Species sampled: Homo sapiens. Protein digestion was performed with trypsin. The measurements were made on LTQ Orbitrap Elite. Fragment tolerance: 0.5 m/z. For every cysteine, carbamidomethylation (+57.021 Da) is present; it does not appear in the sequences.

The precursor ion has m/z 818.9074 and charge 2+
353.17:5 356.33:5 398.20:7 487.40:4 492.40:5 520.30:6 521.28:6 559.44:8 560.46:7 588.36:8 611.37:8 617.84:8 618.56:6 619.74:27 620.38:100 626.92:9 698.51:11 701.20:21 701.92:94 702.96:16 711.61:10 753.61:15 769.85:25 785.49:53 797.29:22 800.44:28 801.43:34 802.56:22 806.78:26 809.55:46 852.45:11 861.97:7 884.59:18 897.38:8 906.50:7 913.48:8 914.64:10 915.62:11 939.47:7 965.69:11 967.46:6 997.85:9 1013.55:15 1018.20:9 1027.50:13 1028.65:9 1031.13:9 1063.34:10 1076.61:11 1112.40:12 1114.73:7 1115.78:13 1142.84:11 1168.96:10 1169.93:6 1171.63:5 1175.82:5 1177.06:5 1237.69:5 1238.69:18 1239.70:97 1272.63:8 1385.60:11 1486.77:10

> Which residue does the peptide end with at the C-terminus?
K (lysine).

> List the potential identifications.
SFYPEEVSSM[Oxidation]VLTK[Label:2H(4)], 0.99

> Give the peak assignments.
b3 398.20; y5 611.37; y11(2+) 620.38; y6 698.51; y12(2+) 701.92; y7 785.49; precursor-18(2+) 809.55; b7 852.45; y8 884.59; b8 939.47; y9 1013.55; y11 1239.70; b11 1272.63; b12 1385.60; b13 1486.77

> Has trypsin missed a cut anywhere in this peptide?
No.